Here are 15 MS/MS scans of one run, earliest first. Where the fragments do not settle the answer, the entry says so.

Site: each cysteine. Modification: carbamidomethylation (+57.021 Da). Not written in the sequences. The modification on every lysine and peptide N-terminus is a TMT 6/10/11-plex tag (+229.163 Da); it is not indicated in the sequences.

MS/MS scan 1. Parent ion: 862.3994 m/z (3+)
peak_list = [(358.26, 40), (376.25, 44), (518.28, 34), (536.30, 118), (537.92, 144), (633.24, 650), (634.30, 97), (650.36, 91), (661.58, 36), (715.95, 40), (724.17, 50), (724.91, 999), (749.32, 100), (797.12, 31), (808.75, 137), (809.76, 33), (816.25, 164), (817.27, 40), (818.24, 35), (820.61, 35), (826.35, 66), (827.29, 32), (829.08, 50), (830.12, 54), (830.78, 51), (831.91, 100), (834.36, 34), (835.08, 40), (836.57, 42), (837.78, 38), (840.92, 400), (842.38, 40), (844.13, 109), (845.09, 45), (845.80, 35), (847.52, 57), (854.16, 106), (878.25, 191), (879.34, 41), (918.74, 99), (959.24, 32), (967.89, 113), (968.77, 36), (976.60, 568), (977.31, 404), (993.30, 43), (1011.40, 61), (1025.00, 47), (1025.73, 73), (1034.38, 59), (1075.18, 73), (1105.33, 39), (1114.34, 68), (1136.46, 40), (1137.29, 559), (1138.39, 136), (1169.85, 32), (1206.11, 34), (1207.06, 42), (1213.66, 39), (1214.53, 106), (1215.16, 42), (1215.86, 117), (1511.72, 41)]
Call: QCN(+0.98)GIRDCVDGSDEVNCK
Confidence: very high
Peak labels:
ion	m/z
b10 2+	724.91
b3	633.24
y15 2+	976.60
y8	1137.29
y5	878.25
b7 2+	537.92
y8 iso1	1138.39
y2	536.30
y15-H2O 2+	967.89
b13 2+	854.16
y4	749.32
b14 2+	918.74
b3 iso1	634.30
y3	650.36
y17 2+	1114.34
y16 2+	1034.38
y1	376.25
y6	993.30
y5 iso1	879.34
y11	1511.72

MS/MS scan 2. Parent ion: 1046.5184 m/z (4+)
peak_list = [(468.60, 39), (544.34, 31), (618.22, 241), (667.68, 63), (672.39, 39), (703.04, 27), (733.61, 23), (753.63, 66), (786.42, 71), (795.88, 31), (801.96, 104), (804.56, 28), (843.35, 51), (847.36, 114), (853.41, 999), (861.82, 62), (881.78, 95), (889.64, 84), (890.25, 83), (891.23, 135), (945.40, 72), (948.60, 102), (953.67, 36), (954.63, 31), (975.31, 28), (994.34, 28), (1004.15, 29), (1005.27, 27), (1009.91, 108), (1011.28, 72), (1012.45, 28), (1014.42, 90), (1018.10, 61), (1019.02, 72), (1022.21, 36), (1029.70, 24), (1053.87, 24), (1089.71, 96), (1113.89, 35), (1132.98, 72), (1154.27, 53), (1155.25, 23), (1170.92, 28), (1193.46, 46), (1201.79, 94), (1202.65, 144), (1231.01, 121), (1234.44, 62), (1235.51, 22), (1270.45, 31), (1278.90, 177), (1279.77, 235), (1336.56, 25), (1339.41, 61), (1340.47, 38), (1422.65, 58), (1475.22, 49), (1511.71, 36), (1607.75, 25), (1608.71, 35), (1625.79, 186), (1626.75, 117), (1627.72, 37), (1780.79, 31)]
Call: NAEQNGPVDGQGDNPGPQAAEQGTDTAVPSDSDKK at M+1
Confidence: low
Also possible: NAEQNGPVDGQGDN(+0.98)PGPQAAEQGTDTAVPSDSDKK - very low; NAEQNGPVDGQGDNPGPQAAEQ(+0.98)GTDTAVPSDSDKK - very low; NAEQNGPVDGQGDNPGPQ(+0.98)AAEQGTDTAVPSDSDKK - very low
Peak labels, assuming the first:
ion	m/z
y21 3+	853.41
y7 2+	618.22
b14	1625.79
y21 2+	1278.90
y22 3+	891.23
b23 2+ or y20 2+	1231.01
b14 iso1	1626.75
y21-H2O 3+	847.36
y19 3+	801.96
y24 3+	948.60
y17 2+	1089.71
y13 2+	890.25
b5	786.42
y10 2+	753.63
b6	843.35
b4	672.39
b13	1511.71
b14-NH3	1608.71
b3	544.34
y9 2+	703.04
b14-H2O	1607.75
y2	733.61

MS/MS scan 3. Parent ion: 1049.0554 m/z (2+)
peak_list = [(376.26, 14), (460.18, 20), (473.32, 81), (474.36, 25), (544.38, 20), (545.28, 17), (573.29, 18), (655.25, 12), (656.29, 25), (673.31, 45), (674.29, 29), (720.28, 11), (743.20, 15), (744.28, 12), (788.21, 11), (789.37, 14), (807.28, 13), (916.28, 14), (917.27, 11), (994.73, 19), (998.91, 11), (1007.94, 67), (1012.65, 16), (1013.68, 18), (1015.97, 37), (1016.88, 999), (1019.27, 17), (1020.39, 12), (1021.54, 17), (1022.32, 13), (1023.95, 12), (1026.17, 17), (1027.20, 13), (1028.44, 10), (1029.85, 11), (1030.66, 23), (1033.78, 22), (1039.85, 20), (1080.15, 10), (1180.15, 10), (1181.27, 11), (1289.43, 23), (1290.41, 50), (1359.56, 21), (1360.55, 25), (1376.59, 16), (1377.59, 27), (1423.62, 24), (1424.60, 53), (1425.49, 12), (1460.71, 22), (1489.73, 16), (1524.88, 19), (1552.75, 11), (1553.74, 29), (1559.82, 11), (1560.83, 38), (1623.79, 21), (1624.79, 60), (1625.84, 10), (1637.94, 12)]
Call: TEIM(+15.99)SPLYQDEAPK at M+1
Confidence: high
Also possible: TEIM(+15.99)SPLYQ(+0.98)DEAPK - very low
Peak labels, assuming the first:
ion	m/z
y2	473.32
b9-H2O	1290.41
y4	673.31
y2 iso1	474.36
y4-NH3	656.29
b10	1423.62
y10-NH3	1359.56
b12	1623.79
b2	460.18
y3	544.38

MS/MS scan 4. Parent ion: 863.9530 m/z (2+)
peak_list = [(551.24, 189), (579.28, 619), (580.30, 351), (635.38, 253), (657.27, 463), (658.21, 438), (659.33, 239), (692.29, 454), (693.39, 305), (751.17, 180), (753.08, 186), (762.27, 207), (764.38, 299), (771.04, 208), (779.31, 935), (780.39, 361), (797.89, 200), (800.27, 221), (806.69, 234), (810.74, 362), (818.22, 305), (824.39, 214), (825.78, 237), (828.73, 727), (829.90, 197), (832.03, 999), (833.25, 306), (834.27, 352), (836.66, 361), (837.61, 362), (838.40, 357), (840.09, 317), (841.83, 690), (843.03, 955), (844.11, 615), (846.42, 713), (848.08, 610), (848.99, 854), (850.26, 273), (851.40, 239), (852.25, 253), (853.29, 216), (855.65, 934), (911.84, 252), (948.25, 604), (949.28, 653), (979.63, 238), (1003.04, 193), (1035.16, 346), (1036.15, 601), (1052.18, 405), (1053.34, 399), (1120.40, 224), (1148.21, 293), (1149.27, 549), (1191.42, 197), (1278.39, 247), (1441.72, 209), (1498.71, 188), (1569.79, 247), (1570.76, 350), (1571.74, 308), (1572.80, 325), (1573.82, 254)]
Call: GYELSPTAAANFTR
Confidence: low
Peak labels:
ion	m/z
b5	779.31
b3	579.28
y9	948.25
b4	692.29
b5 iso1	780.39
y10	1035.16
a3	551.24

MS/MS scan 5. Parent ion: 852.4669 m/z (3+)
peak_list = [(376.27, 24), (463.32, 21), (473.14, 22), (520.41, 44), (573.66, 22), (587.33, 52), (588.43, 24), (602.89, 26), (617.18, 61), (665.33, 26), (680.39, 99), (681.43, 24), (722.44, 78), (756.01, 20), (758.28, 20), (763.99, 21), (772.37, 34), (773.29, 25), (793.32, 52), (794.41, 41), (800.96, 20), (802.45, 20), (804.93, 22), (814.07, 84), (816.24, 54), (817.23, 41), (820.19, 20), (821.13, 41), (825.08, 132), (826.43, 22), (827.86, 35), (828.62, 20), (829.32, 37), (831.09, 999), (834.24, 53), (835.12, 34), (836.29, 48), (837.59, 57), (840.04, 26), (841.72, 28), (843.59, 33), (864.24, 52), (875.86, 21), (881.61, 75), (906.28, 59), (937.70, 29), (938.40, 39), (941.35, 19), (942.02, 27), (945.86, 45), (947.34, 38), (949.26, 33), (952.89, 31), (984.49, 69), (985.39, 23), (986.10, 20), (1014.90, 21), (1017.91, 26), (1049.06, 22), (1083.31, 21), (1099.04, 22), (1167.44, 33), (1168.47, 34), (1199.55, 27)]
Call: ELDKSNSPLTM(+15.99)ALCGSK at M+1
Confidence: very high
Peak labels:
ion	m/z
y4	680.39
y5	793.32
b3	587.33
y3	520.41
y1	376.27
y4 iso1	681.43
b3 iso1	588.43
y2	463.32

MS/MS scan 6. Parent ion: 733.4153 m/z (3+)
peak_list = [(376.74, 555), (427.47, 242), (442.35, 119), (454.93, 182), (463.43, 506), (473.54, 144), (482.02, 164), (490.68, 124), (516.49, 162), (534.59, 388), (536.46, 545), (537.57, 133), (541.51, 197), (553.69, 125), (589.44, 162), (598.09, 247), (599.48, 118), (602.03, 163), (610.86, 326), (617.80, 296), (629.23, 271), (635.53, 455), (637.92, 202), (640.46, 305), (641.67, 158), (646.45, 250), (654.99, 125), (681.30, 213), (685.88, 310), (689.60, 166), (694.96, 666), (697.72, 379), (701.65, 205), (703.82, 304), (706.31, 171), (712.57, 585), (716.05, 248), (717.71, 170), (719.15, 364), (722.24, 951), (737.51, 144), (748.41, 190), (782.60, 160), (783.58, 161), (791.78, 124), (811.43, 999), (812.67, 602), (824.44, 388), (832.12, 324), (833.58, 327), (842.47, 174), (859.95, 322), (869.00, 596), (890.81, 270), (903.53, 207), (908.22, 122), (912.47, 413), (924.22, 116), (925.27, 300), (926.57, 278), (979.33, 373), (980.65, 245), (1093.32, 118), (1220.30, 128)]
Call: none found

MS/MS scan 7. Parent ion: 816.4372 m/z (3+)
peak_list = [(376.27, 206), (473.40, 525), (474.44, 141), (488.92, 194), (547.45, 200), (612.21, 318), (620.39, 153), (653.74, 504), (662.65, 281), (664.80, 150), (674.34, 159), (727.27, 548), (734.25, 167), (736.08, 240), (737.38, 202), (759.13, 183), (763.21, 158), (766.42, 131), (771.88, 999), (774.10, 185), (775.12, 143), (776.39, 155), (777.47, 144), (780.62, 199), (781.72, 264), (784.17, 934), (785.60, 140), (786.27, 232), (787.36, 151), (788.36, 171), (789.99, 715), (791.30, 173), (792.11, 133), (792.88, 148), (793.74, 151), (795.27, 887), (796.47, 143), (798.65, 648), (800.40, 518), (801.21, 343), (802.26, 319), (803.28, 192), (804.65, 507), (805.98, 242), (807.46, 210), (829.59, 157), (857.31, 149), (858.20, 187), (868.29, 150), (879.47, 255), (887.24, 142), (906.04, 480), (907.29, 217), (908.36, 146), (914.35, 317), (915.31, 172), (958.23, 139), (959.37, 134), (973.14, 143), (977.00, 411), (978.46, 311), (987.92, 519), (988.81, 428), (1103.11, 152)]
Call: EQLHVSAVETFAN(+0.98)GNFPK
Confidence: low
Peak labels:
ion	m/z
b12 2+	771.88
y11 2+	727.27
y2	473.40
b16 2+	987.92
b9 2+	612.21
b15 2+	914.35
b10 2+	662.65
b11 2+	736.08
y1	376.27
b4	737.38
b8 2+	547.45
y5	791.30
y4	734.25
y3	620.39
b14 2+	857.31
y2 iso1	474.44

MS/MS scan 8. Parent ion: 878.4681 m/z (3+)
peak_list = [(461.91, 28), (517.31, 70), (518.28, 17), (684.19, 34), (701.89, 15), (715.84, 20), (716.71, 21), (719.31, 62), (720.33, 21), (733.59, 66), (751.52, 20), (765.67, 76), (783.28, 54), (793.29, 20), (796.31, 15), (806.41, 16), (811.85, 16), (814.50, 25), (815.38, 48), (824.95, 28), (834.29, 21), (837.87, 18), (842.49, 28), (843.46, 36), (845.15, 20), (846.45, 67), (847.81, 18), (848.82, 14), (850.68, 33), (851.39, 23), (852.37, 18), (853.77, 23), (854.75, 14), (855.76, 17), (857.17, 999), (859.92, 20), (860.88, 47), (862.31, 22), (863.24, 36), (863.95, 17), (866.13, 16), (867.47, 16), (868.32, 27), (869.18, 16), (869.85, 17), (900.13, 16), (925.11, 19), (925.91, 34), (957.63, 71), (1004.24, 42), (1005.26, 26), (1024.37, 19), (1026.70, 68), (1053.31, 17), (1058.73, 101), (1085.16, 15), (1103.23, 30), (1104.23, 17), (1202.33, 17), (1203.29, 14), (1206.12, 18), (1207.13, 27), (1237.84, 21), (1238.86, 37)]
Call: YATKPM(+15.99)TYVVGIDSDGWVR at M+1
Confidence: moderate
Also possible: YATKP(+15.99)MTYVVGIDSDGWVR at M+1 - very low
Peak labels, assuming the first:
ion	m/z
b15 2+	1058.73
b13 2+	957.63
y4	517.31
y6	719.31
y9	1004.24
b11 2+	843.46
y9 iso1	1005.26
y7	834.29
y6 iso1	720.33
y4 iso1	518.28

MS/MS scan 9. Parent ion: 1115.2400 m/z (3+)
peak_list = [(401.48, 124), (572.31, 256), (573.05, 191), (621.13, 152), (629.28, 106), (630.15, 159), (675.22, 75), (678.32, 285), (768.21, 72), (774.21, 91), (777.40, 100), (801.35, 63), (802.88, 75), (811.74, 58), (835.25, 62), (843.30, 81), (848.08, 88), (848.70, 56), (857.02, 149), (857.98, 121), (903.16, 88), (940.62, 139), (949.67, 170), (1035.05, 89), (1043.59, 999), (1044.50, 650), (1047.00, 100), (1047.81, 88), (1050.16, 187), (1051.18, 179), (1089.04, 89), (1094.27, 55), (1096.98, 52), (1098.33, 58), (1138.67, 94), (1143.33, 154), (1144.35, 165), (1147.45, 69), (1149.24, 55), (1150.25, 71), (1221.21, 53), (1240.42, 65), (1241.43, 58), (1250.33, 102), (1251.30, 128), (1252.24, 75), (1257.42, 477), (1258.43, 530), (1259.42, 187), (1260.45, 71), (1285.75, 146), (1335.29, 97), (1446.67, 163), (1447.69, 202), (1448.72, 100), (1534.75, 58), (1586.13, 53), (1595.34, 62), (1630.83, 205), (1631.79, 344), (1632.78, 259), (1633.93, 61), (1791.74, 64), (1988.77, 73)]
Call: VKDINDN(+0.98)PPTCPSPVTVFEVQENER
Confidence: moderate
Also possible: VKDIN(+0.98)DNPPTCPSPVTVFEVQENER - very low
Peak labels, assuming the first:
ion	m/z
y18 2+	1043.59
b7	1258.43
b8 2+	678.32
b6 2+	572.31
y8	1050.16
b7 iso1	1259.42
b13 2+	949.67
y12	1446.67
b7 2+	630.15
b6	1143.33
b19 2+	1285.75
b13-H2O 2+ or b13-NH3 2+	940.62
b3 2+	401.48
y10	1250.33
b10 2+	777.40
b20 2+	1335.29
b17-H2O 2+	1138.67
y6	774.21
b16-H2O 2+	1089.04
y7	903.16
y17	1988.77
b17 2+	1147.45
b7-H2O	1240.42
b3	801.35
b16 2+	1098.33
y9	1149.24
b18 2+	1221.21

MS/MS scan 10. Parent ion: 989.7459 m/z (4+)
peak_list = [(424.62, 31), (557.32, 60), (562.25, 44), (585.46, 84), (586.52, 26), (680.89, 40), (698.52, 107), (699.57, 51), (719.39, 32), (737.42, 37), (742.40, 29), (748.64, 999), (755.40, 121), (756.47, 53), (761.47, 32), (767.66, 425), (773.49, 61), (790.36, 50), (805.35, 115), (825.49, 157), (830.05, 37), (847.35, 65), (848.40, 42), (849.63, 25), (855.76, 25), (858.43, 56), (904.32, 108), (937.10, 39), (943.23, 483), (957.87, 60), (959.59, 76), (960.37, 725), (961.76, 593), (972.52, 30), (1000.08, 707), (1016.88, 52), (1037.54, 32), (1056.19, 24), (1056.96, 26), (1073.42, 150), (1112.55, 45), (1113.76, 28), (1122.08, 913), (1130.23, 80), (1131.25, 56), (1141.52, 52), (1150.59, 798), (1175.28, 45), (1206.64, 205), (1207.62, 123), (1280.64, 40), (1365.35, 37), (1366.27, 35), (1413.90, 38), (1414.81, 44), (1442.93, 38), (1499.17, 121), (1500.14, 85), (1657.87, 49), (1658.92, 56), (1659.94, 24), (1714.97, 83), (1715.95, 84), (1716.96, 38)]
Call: GFP(+15.99)GDAGLP(+15.99)GPP(+15.99)GFLGPP(+15.99)GPAGTP(+15.99)GQIDCDTDVKR
Confidence: very low
Peak labels:
ion	m/z
b8	960.37
y26 3+	961.76
y25 3+	943.23
y21 2+	1206.64
b9	1073.42
y27 2+	1499.17
y14 2+ or y24-H2O 3+	904.32
b16 iso1	1715.95
b16	1714.97
b10	1130.23
b15 iso1	1658.92
b10 iso1	1131.25
b6	790.36
b15	1657.87
y25 2+	1413.90
y24 2+	1365.35
b5	719.39

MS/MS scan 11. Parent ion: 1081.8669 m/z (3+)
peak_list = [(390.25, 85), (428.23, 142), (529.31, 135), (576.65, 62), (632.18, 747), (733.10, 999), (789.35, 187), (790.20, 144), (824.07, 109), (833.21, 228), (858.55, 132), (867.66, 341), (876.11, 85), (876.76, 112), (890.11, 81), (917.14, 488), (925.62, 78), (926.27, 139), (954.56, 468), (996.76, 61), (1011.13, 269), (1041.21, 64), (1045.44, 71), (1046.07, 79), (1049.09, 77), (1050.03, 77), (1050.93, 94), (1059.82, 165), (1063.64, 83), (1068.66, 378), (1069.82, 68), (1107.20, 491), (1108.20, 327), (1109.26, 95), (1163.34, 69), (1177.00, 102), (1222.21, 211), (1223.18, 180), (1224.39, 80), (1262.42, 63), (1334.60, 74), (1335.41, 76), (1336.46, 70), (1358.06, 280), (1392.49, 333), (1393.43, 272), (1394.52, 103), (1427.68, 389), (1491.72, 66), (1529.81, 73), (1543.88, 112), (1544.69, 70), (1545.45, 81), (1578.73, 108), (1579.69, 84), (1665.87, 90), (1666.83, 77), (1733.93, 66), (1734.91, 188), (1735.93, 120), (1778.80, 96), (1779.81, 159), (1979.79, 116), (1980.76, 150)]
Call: AIDKNFDSDISSVGIDGCWQADSQR at M+1
Confidence: very high
Peak labels:
ion	m/z
b9 2+	733.10
b7 2+	632.18
y9	1107.20
b13-H2O 2+	917.14
b14 2+	954.56
b22 2+	1427.68
b16 2+	1068.66
b12-H2O 2+	867.66
y12	1392.49
y9 iso1	1108.20
y22 2+	1358.06
y12 iso1	1393.43
b15 2+	1011.13
y15 2+ or b11 2+	833.21
y10	1222.21
b10 2+	789.35
y10 iso1	1223.18
b16-H2O 2+ or b16-NH3 2+	1059.82
b13 2+	926.27
b3	529.31
a4	858.55
b12 2+	876.76
y14	1578.73
b18 2+	1177.00
y16	1778.80
y15	1665.87
y3	390.25
y14 iso1	1579.69
y16 2+ or y7	890.11
y15 iso1	1666.83
y11	1335.41
b20 2+	1334.60
y11 iso1	1336.46
b12-H2O	1733.93
y13	1491.72
b7	1262.42

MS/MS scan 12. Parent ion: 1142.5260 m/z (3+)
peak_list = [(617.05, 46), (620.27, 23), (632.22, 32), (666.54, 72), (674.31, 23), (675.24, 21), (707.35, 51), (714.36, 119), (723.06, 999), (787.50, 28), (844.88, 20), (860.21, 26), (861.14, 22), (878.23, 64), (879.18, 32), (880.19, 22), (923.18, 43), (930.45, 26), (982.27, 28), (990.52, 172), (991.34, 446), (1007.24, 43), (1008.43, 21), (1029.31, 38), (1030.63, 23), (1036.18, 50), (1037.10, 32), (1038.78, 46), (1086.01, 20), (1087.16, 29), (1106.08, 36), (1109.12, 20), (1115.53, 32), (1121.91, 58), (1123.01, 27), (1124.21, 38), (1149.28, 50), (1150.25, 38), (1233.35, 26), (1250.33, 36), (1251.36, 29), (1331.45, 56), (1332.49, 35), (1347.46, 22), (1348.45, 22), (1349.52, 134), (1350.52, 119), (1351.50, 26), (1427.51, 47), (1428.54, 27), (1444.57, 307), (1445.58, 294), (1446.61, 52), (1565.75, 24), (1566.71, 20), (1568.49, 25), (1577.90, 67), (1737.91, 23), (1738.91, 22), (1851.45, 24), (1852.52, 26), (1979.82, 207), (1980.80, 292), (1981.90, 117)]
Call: DNSDFDLLTVSETANEPPQDEGNSFNSPR at M+1
Confidence: moderate
Also possible: DNSDFDLLTVSETAN(+0.98)EPPQDEGNSFNSPR - very low
Peak labels, assuming the first:
ion	m/z
y13 2+	723.06
b16 2+	991.34
y13	1444.57
y13 iso1	1445.58
b16	1980.80
b10	1349.52
b10 iso1	1350.52
b16 iso1	1981.90
y8	878.23
b10-H2O	1331.45
y6	707.35
b7	1036.18
b8	1149.28
y13-NH3	1427.51
y9	1007.24
b6	923.18
b8 iso1	1150.25
b7 iso1	1037.10
y8 iso1	879.18
y13-NH3 iso1	1428.54
y17 2+	930.45
b12	1565.75
y5	620.27
y12 2+	674.31
y12	1347.46
y12 iso1	1348.45
y9 iso1	1008.43
b12 iso1	1566.71

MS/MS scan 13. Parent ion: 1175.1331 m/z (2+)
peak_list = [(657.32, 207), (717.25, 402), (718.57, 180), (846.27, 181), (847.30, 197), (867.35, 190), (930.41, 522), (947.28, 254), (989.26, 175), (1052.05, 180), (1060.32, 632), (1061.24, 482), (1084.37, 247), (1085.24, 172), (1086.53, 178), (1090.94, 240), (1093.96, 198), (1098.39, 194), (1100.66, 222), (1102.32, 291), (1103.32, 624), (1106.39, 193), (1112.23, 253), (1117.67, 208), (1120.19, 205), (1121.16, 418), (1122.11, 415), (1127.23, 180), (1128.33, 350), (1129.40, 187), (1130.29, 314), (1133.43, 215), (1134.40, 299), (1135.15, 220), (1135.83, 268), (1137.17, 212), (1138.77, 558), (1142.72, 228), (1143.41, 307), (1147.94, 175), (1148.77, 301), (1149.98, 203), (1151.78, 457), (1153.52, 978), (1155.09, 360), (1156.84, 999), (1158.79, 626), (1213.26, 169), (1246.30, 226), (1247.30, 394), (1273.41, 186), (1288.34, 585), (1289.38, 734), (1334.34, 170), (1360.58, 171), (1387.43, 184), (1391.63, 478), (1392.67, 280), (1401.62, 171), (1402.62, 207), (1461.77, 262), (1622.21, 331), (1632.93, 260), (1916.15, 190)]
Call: LAENACTLADLTEGQVGK at M+1
Confidence: high
Peak labels:
ion	m/z
y8	1060.32
b10	1288.34
y8 iso1	1061.24
y5	717.25
b8	1102.32
y7	947.28
b8-H2O	1084.37
y10	1246.30
b4	657.32
y6	846.27
b7	989.26
b11	1401.62

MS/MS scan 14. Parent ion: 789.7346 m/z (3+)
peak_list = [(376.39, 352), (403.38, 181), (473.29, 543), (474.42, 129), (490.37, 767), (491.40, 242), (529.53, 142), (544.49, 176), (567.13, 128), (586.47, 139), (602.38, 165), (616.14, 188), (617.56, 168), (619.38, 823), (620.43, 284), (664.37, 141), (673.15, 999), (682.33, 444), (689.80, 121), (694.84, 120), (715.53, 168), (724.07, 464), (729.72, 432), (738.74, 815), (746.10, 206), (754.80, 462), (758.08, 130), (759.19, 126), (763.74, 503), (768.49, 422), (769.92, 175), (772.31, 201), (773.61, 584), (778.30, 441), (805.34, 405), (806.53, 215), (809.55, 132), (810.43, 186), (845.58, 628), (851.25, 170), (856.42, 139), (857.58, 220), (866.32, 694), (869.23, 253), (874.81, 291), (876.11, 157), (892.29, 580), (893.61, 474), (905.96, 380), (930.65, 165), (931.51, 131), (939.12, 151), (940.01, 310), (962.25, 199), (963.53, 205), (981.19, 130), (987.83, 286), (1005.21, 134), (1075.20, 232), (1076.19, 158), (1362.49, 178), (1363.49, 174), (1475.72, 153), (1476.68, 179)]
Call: WNTDN(+0.98)TLGTEISWENK
Confidence: moderate
Also possible: WN(+0.98)TDNTLGTEISWENK - very low
Peak labels, assuming the first:
ion	m/z
b10-H2O 2+	673.15
y3	619.38
b11 2+	738.74
y2	490.37
y5	892.29
b11-H2O 2+	729.72
y4	805.34
y1	376.39
b13 2+	874.81
y3 iso1	620.43
y13 2+	869.23
y2 iso1	491.40
y4 iso1	806.53
y4 2+	403.38
b10	1362.49
b10 iso1	1363.49
b9 2+	617.56
b14-H2O 2+	930.65
y3-NH3	602.38
b11	1475.72
b8 2+	567.13

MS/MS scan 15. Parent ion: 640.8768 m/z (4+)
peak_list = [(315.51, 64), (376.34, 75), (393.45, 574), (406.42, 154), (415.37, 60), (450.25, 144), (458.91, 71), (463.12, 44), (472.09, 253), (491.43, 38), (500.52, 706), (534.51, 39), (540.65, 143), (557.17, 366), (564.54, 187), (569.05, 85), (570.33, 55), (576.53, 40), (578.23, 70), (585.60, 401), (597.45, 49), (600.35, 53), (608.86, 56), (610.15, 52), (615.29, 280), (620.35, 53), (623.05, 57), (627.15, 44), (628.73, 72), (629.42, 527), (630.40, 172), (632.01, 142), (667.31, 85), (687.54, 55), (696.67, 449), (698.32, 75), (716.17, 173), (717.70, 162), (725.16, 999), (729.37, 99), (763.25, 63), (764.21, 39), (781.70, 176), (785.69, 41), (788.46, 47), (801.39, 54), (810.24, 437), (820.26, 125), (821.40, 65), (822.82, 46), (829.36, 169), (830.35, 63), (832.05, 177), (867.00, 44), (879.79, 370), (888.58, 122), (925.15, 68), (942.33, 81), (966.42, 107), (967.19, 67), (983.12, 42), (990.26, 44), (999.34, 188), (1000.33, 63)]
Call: VNN(+0.98)ASLIGLGYTQTLRPGVK
Confidence: low
Also possible: VN(+0.98)NASLIGLGYTQTLRPGVK - low
Peak labels, assuming the first:
ion	m/z
y11 2+	725.16
y7 2+ or b8 2+	500.52
y5 2+	393.45
y4	629.42
y10 2+	696.67
y13 2+	810.24
b10 2+	585.60
b8 or y7	999.34
y8 2+	564.54
b14 2+	832.05
y12 2+ or b13 2+	781.70
b5	716.17
y4 iso1	630.40
b6	829.36
b12 2+	717.70
b15 2+	888.58
b16 2+ or y16 2+	966.42
b11 2+	667.31
b7	942.33
b5-H2O	698.32
y1	376.34
b6 iso1	830.35

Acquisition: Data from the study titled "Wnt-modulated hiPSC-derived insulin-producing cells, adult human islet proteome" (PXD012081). The sample material stems from Homo sapiens. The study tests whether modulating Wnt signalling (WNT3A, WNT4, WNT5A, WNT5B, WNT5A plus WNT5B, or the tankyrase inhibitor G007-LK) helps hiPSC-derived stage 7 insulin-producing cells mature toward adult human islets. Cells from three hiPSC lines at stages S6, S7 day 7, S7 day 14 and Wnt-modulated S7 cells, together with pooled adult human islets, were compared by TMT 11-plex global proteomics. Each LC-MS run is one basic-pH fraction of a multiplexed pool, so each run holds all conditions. Conditions of this sample: run type: fraction series; material: hiPSC-derived pancreatic endocrine cells and adult pancreatic islets (mixed in TMT pool); extract: basic pH reversed-phase peptide fraction. The proteins had been digested by trypsin. Recorded with CID fragmentation (instrument: Orbitrap Fusion). Fragment m/z values are accurate only to about 0.5.